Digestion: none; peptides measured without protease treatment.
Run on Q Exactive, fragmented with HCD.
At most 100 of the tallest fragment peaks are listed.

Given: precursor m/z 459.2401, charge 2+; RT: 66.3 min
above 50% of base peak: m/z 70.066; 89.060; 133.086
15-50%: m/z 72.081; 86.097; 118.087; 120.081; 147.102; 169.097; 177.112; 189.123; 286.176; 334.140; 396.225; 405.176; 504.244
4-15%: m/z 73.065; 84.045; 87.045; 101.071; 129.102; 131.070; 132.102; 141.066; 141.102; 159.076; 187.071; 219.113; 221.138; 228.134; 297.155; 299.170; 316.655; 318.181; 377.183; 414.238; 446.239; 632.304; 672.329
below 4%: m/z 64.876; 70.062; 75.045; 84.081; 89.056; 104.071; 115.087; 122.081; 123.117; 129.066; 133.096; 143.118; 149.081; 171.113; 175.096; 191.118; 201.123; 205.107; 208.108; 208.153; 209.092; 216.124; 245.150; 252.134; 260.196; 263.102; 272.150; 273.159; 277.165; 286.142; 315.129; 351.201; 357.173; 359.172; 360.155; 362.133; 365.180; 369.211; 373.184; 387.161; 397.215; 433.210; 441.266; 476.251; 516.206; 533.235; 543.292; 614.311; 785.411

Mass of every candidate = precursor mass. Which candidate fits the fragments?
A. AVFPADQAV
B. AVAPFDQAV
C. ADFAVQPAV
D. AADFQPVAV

C
b and y ions matched to peaks: 4 for A, 3 for B, 9 for C and 4 for D.

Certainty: high
Assignments: P immonium (70.066) | V immonium (72.081) | Q-17 immonium (84.045) | Q immonium (101.071) | y1 (118.087) | F immonium (120.081) | a2 (159.076) | y2-18 (171.113) | b2 (187.071) | y2 (189.123) | y3 (286.176) | int(QPA) (297.155) | int(AVQ) (299.170) | int(FAV) (318.181) | b3 (334.140) | a4 (377.183) | y4-18 (396.225) | b4 (405.176) | y4 (414.238) | int(DFAV) (433.210) | int(FAVQ) (446.239) | a5 (476.251) | b5 (504.244) | b6 (632.304)